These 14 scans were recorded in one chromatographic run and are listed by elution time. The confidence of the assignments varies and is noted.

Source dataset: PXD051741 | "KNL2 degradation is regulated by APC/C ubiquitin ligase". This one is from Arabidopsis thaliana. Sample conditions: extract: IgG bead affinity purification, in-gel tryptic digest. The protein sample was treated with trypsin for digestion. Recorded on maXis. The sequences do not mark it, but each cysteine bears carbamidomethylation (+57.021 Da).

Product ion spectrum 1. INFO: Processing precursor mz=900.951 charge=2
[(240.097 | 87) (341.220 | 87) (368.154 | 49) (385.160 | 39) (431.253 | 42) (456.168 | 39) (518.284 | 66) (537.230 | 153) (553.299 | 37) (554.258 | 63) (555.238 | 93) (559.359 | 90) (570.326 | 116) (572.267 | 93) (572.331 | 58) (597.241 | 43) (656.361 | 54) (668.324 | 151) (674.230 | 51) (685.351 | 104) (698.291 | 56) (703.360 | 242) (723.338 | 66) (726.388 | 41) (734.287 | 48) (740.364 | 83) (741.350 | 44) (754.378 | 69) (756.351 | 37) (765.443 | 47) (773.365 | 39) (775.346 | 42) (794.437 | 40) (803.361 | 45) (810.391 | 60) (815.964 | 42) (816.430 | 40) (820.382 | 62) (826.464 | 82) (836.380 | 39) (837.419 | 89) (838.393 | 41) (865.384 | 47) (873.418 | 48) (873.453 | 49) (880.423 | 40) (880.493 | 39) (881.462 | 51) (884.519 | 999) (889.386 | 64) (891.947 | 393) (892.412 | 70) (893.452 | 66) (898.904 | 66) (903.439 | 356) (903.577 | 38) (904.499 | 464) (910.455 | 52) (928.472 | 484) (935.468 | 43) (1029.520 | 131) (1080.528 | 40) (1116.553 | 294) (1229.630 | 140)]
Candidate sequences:
#1 QQESVLSTPQPSPSTSK (good, 90%)
Order taken from the database: Q1-V5, P9-Q10, P11-K17
Assignments:
mz,ion
240.097,b2-NH3
368.154,b3-H2O
456.168,b4-NH3
554.258,b5-H2O
555.238,b5-NH3
572.267,b5
668.324,b6-NH3
685.351,b6
703.360,y7
754.378,b7-H2O
891.947,prec-H2O++
910.455,y9-H2O
928.472,y9
1029.520,y10
1080.528,b10-H2O
1116.553,y11
1229.630,y12

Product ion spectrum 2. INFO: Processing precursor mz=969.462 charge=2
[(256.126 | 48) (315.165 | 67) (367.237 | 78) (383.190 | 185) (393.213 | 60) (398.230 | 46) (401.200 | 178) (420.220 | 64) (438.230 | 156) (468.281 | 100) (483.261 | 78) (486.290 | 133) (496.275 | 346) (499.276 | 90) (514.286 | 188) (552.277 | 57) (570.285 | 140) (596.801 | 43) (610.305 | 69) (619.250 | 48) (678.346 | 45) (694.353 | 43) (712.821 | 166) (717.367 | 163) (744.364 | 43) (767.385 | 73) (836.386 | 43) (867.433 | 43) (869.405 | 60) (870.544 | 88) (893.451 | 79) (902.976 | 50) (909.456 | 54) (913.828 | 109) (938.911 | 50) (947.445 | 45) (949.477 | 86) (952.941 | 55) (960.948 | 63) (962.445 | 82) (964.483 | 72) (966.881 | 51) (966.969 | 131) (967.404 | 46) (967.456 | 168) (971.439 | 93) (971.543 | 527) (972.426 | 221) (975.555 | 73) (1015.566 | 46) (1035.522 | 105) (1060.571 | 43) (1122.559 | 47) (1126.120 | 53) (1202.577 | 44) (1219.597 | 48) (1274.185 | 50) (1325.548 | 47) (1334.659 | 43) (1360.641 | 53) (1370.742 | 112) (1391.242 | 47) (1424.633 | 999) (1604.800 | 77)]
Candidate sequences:
#1 ALESIPYNEGQM[+15.9949]EALEK (tentative, 60%)
#2 other (tentative, 40%)
Assignments:
mz,ion
383.190,b4-H2O
401.200,b4
486.290,a5
496.275,b5-H2O
514.286,b5
712.821,y12++
960.948,prec-NH3++
1360.641,y12-CH4SO
1424.633,y12

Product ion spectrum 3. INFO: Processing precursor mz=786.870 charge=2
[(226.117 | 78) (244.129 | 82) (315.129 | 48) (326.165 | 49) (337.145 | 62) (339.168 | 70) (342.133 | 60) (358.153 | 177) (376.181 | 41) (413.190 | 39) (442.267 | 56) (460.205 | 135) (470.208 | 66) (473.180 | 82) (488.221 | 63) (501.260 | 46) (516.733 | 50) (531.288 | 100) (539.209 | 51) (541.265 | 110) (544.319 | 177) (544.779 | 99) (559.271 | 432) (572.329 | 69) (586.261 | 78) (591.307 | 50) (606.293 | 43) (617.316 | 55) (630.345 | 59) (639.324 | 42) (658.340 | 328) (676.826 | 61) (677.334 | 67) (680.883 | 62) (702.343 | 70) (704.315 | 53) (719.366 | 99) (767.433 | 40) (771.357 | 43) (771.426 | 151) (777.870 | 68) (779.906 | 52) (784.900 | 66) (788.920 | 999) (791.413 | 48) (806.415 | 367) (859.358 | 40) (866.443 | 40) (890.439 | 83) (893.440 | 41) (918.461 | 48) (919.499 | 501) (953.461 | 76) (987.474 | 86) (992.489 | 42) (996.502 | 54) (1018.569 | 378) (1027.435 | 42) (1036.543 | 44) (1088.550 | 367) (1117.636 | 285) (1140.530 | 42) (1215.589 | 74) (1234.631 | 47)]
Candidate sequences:
#1 YGHDLGTDYSGIFK (good, 90%)
Order taken from the database: Y1-G2, G6-D8, Y9-K14
Assignments:
mz,ion
358.153,b3
473.180,b4
586.261,b5
676.826,y12++
677.334,y12++ iso1
777.870,prec-H2O++
859.358,b8
987.474,y9
1215.589,y11

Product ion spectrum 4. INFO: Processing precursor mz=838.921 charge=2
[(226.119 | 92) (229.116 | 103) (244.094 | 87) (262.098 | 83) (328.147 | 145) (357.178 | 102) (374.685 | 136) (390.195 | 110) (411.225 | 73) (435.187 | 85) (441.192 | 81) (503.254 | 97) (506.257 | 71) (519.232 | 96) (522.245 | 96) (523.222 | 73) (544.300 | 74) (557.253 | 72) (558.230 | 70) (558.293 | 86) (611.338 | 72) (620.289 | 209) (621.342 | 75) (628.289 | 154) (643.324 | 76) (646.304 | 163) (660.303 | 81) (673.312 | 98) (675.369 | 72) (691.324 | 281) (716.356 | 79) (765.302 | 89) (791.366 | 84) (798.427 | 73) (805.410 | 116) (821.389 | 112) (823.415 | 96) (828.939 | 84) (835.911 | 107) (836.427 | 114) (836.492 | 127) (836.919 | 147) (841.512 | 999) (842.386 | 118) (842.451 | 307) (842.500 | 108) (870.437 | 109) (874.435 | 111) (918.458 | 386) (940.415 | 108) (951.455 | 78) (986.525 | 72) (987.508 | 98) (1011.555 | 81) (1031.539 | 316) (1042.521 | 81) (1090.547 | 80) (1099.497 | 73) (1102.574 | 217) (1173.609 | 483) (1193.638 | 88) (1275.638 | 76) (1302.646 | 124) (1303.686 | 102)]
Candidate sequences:
#1 SSSLEAALNIATENEK (firm, 99%)
Order taken from the database: S1-L4, N9-I10, N14-K16
Assignments:
mz,ion
244.094,b3-H2O
357.178,b4-H2O
390.195,y3
519.232,y4
557.253,b6-H2O
620.289,y5
628.289,b7-H2O
643.324,y12-NH3++
646.304,b7
673.312,y6-H2O
691.324,y6
918.458,y8
986.525,b10
1031.539,y9
1102.574,y10
1173.609,y11
1302.646,y12

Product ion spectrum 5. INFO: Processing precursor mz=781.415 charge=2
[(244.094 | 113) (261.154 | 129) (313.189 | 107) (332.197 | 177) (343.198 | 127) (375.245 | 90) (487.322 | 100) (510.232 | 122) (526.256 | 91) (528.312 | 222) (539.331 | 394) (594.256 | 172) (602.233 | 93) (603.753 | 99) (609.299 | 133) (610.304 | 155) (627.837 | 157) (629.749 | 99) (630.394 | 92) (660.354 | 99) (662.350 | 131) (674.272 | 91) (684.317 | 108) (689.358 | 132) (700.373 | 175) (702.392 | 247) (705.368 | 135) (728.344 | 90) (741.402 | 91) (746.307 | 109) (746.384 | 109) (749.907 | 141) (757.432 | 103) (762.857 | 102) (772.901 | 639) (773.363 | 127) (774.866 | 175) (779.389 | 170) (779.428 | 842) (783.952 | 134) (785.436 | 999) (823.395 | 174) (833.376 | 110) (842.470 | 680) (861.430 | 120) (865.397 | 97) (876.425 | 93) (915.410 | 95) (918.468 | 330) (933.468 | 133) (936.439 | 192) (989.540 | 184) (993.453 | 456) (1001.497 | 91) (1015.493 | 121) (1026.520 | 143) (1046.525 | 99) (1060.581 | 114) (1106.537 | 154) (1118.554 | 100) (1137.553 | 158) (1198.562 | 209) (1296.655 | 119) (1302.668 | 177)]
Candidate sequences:
#1 IAASLLGACFPGSAAR (good, 90%)
Order taken from the database: I1-A2, A3-S4, F10-R16
Assignments:
mz,ion
343.198,b4
610.304,y12++
689.358,y14++
705.368,y7
772.901,prec-NH3++
865.397,y8
936.439,y9
993.453,y10
1106.537,y11

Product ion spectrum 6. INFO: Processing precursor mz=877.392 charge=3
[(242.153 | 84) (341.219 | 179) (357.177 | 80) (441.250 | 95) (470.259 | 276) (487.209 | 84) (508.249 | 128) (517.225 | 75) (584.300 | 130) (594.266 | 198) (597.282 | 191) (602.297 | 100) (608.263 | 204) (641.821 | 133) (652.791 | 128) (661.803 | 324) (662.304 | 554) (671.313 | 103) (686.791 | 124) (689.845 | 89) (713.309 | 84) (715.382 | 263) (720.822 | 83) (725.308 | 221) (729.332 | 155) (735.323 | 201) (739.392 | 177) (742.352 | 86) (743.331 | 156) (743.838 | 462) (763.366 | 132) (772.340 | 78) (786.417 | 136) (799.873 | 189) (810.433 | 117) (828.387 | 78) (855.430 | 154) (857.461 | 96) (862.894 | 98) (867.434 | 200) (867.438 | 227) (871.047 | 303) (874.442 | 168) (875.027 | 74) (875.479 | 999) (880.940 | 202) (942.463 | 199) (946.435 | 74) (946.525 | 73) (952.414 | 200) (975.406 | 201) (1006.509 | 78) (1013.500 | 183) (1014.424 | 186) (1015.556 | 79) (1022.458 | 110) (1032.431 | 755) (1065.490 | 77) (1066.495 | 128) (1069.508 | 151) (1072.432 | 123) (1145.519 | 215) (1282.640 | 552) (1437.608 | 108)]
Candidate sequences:
#1 INNHEQTDIQEYLGSYMTDSSGK (good, 90%)
Order taken from the database: I1-D8, S15-Y16, T18-K23
Assignments:
mz,ion
357.177,int. DIQ
594.266,y6
597.282,b10++
652.791,b11-H2O++
661.803,b11++
725.308,y7
743.331,b12++
799.873,b13++
828.387,b14++
862.894,b15-H2O++
952.414,b8
975.406,y9
1014.424,y10-H2O
1032.431,y10
1065.490,b9
1145.519,y11
1437.608,y13
Further peaks fit a co-eluting peptide: IINEPTAASLAYGFER (2+, m/z 876.45): b3 341.219, b4 470.259, y4 508.249, y5 671.313, b7 739.392, y6 742.352, b8 810.433, y7 855.430, y8 942.463, y9 1013.500, y12 1282.640

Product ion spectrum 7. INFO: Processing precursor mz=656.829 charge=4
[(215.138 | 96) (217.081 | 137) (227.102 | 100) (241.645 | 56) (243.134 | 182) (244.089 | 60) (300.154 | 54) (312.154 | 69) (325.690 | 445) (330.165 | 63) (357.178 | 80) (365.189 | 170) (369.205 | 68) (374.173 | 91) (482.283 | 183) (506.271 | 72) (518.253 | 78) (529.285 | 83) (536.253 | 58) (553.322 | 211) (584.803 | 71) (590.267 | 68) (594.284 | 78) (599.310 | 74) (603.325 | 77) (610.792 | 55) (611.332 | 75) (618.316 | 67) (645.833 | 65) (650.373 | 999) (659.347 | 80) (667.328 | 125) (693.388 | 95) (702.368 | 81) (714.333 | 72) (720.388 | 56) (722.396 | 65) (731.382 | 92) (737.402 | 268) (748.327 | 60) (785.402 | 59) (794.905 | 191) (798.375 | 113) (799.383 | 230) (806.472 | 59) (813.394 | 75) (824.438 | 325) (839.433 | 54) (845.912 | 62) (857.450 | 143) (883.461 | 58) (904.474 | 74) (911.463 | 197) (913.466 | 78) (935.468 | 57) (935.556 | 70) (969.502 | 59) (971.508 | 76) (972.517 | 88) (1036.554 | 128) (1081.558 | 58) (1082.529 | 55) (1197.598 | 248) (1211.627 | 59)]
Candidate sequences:
#1 SELENMLVQHVFPEFSSPAGHLR (good, 90%)
Order taken from the database: S1-E2, E4-L7, V8-F12, P13-E14, G20-R23
Assignments:
mz,ion
215.138,int. EL-CO
217.081,b2
227.102,int. PE
241.645,y4++
243.134,int. EL
312.154,b3-H2O
325.690,y6++
330.165,b3
357.178,int. LEN
369.205,y7++
374.173,int. FPE
482.283,y4
553.322,y5
599.310,y11++
650.373,y6
720.388,y7-NH3
737.402,y7
824.438,y8
845.912,y15-H2O++
904.474,y16++
971.508,y9
972.517,y9 iso1
1082.529,y10-H2O
1197.598,y11

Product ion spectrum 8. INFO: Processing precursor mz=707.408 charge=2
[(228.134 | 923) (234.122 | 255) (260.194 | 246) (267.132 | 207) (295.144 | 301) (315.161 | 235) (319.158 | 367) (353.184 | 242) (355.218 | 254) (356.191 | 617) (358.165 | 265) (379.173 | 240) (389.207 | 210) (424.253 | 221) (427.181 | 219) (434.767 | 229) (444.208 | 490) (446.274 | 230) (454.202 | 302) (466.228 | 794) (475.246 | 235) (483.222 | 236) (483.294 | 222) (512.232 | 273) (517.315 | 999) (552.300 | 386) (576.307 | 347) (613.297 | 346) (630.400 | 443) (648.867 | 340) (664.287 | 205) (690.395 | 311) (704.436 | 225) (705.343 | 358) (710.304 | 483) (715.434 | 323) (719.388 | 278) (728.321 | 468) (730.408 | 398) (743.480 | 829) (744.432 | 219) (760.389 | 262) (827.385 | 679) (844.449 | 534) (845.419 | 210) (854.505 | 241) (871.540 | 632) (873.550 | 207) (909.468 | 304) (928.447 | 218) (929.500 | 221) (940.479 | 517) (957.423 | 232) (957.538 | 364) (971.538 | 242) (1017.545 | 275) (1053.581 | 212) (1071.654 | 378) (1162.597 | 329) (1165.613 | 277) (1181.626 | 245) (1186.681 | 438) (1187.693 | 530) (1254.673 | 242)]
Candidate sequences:
#1 VQDSLQIIAWLK (firm, 99%)
Order taken from the database: V1-Q2, S4-L5, L11-K12
Assignments:
mz,ion
228.134,b2
260.194,y2
444.208,int. QDSL
446.274,y3
517.315,y4
630.400,y5
648.867,y11-H2O++
743.480,y6
854.505,y7-NH3
871.540,y7
1071.654,y9
1186.681,y10
1187.693,y10 iso1

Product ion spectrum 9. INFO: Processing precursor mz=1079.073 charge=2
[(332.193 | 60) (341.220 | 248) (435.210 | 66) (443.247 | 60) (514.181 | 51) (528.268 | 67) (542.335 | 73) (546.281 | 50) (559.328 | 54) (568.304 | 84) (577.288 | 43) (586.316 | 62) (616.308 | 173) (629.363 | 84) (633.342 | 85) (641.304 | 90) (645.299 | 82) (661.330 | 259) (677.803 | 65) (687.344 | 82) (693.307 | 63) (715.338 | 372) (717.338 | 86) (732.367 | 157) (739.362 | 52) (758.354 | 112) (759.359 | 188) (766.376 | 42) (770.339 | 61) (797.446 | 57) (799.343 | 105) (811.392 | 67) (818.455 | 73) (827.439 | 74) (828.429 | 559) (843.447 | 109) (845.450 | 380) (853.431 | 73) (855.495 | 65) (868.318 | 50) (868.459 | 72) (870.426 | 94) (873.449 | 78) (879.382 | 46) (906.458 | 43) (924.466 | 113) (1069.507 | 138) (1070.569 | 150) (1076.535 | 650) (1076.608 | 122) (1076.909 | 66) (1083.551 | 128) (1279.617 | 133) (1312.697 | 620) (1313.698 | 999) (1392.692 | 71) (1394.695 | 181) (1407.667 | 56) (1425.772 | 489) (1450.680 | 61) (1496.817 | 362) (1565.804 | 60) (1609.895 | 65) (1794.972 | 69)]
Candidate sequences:
#1 NTFANLALPLFSMAEPVPPK (good, 90%)
Order taken from the database: N1-F3, A4-N5, P9-S12, M13-V17, P18-K20
Assignments:
mz,ion
341.220,y3
661.330,b6
715.338,b7-NH3
732.367,b7
827.439,b8-H2O
828.429,b8-NH3
845.450,b8
868.459,y8
1070.569,prec-NH3++
1312.697,y12
1425.772,y13
1496.817,y14
1609.895,y15
1794.972,y17

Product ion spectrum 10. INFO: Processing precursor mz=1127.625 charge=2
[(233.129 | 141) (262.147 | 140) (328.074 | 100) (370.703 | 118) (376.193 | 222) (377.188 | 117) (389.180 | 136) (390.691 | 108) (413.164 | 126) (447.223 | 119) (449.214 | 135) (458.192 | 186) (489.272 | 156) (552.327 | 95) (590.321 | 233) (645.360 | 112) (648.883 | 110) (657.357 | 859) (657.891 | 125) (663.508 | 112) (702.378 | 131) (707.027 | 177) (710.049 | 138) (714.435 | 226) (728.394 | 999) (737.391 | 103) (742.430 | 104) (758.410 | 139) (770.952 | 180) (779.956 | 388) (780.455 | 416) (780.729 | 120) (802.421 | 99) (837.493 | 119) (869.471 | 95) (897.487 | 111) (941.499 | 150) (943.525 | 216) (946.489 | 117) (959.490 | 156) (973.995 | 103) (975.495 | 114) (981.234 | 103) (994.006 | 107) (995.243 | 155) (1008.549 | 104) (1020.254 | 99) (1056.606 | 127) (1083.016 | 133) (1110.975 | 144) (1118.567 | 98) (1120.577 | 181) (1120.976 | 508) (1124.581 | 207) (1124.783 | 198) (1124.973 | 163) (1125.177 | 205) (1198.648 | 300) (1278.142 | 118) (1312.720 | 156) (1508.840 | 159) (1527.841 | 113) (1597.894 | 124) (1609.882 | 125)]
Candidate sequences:
#1 VAIFDVGQLIGQATIAPINADK (good, 90%)
Order taken from the database: V1-V6, Q8-L9, G11-A13, T14-I15, P17-I18, N19-K22
Assignments:
mz,ion
447.223,y4
645.360,b6
657.357,y6
702.378,b7
728.394,y7
943.525,b9
1056.606,b10
1124.581,y11-NH3
1198.648,y12
1312.720,b13
1508.840,b15-H2O
1597.894,b16
1609.882,y16

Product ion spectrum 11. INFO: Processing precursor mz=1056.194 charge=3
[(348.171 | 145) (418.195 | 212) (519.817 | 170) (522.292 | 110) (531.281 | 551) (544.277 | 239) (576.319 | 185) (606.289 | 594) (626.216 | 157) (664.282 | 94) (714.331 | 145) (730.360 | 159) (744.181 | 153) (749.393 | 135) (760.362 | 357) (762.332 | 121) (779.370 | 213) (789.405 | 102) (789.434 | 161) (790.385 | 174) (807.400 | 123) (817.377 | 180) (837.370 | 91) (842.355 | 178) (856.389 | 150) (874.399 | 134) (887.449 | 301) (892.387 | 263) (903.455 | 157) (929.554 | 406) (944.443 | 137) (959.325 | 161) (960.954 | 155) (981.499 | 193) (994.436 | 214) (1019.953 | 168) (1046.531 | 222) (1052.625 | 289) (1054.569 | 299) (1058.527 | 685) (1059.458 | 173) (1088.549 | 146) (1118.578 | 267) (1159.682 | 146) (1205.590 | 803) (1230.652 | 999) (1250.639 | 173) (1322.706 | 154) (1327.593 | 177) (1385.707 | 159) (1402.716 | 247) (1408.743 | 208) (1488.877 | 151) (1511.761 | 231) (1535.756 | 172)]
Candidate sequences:
#1 LANEDVTMLAFTSEEITAPFLLPEMVER (good, 90%)
Order taken from the database: L1-M8, L9-A10, T12-S13, E14-I16, T17-A18, P19-L22, P23-R28
Assignments:
mz,ion
760.362,y6
856.389,b8-H2O
874.399,b8
887.449,y15++
981.499,y17++
1046.531,y18-NH3++
1058.527,b10
1205.590,b11
1230.652,y10
1385.707,y12-NH3
1402.716,y12

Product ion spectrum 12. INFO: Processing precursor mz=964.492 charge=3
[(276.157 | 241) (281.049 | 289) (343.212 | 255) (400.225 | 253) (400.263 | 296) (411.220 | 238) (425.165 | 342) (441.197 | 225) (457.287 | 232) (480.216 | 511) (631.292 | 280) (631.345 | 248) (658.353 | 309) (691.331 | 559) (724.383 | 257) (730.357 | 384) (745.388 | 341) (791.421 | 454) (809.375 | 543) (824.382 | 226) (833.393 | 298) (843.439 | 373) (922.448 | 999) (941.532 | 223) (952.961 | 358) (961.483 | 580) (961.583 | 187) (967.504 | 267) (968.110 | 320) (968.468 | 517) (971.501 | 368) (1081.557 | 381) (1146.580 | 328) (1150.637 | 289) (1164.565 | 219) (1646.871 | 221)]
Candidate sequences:
#1 VSEISDVIQQGQTTIQELISELGEM[+15.9949]K (good, 90%)
Order taken from the database: V1-D6, Q10-Q16, E17-L18, S20-L22, G23-K26
Assignments:
mz,ion
411.220,b4-H2O
480.216,y4
631.292,b6
730.357,b7
745.388,y13-NH3++
809.375,y7
843.439,b8
922.448,y8
971.501,b9
1081.557,y19++
1146.580,y10-H2O
1164.565,y10

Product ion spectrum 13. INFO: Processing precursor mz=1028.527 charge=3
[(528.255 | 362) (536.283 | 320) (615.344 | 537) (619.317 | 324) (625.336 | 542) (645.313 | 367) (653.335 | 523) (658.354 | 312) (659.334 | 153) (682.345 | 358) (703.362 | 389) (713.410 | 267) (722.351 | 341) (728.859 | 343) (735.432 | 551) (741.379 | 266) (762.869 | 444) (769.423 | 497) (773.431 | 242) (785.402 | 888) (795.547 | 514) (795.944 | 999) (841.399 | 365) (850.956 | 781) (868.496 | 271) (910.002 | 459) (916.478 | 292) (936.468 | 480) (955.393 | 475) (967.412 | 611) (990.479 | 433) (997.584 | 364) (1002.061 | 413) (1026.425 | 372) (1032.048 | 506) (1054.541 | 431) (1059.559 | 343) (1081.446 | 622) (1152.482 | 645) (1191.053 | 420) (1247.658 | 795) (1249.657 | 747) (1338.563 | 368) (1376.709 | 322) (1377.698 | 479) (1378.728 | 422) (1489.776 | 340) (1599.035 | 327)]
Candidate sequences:
#1 QELIWVVGEPVQVLVELANPCCFDLR (good, 90%)
Order taken from the database: Q1-V6, G8-E9, P10-Q12, V13-L17, P20-R26
Assignments:
mz,ion
653.335,b5-NH3
769.423,b6
868.496,b7
967.412,y7
1054.541,b9
1081.446,y8
1152.482,y9
1378.728,b12

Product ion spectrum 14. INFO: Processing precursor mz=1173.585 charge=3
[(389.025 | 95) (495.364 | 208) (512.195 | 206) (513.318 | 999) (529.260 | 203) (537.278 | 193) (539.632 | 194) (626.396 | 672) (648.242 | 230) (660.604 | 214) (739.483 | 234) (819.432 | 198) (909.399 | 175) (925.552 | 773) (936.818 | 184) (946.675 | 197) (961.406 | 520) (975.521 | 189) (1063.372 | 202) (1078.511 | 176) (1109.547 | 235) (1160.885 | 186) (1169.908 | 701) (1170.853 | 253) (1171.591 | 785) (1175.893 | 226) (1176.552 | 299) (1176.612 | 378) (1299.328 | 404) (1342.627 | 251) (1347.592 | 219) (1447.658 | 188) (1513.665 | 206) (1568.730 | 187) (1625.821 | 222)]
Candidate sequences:
#1 MSEWDQLASWIVNNDLYSENVVWLIQLPR (tentative, 60%)
#2 other (tentative, 40%)
Assignments:
mz,ion
513.318,y4
626.396,y5
739.483,y6
925.552,y7
961.406,b8
1347.592,b11